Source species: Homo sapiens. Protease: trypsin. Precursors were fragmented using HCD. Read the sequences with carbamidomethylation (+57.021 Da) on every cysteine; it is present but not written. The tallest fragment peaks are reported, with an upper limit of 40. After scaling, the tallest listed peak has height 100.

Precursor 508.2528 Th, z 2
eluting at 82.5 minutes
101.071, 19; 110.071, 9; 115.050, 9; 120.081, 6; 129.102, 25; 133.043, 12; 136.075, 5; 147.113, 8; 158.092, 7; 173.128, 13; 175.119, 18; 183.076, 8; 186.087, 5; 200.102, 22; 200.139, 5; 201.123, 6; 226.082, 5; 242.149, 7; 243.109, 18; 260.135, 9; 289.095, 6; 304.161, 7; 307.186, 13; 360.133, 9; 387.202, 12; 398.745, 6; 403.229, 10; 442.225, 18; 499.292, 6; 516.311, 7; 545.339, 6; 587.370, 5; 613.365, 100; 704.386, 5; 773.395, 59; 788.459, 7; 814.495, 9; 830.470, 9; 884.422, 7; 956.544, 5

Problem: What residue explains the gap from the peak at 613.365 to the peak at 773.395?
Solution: The observed gap, 160.030, agrees with the residue mass of cysteine (C) with carbamidomethylation, 160.031.

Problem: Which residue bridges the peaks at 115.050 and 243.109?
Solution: The spacing comes out at 128.059. That corresponds to glutamine (Q), residue mass 128.059.

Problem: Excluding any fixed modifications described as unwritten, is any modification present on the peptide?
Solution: Yes, record carbamylation on the N-terminus.

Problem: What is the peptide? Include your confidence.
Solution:
1. [+43.0058]-AQCPIVER, firm, 99%

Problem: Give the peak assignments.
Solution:
* 175.119 = y1+ +R
* 304.161 = y2+ +E
* 403.229 = y3+ +V
* 516.311 = y4+ +I
* 613.365 = y5+ +P
* 307.186 = y5++
* 773.395 = y6+ +C
* 387.202 = y6++
* 115.050 = b1+ +[+43.0058]-A
* 243.109 = b2+ +Q
* 158.092 = y1-NH3+
* 884.422 = y7-NH3+
* 442.225 = y7-H2O++
* 226.082 = b2-NH3+
* 289.095 = int QC
* 101.071 = Q immonium
* 133.043 = C(cam) immonium

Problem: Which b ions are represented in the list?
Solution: b1 and b2.

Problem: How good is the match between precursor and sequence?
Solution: Against the calculated m/z of 508.2531, the error is -0.6 ppm.

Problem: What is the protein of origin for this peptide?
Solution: Small ribosomal subunit protein uS7 (RPS5, P46782), residues 64 to 71.

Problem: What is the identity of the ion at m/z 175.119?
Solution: That's y1+ at m/z 175.119, in other words the last residue (R), charge 1+.